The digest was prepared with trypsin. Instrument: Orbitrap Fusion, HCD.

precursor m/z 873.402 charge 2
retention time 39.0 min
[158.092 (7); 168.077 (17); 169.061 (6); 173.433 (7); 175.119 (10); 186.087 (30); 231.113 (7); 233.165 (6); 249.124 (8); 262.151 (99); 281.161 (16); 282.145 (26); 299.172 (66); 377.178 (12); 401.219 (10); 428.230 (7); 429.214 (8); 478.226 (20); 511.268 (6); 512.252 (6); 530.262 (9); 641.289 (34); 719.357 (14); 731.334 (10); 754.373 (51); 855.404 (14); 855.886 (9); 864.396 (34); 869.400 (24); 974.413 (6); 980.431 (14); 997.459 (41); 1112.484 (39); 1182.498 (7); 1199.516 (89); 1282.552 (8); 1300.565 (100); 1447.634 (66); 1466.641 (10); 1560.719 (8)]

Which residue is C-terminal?
That is arginine (R).

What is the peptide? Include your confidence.
- QGLFTSDQDLYTDSR (secure)

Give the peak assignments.
y11: 1300.565
y2: 262.151
y10: 1199.516
b3: 299.172
y12: 1447.634
y6: 754.373
y8: 997.459
y9: 1112.484
y5: 641.289
prec-H2O++: 864.396
b2: 186.087
b3-NH3: 282.145
y7: 869.400
y4: 478.226
b2-H2O: 168.077
b3-H2O: 281.161
y8-NH3: 980.431
y3: 377.178
b13-H2O: 1466.641
y1: 175.119
b7-H2O: 731.334
b5-NH3: 530.262
internal FT: 249.124
y11-H2O: 1282.552
y13: 1560.719
b4-NH3: 429.214
internal FT-H2O: 231.113
y10-NH3: 1182.498
b4-H2O: 428.230
a2: 158.092
b9-H2O: 974.413
b2-NH3: 169.061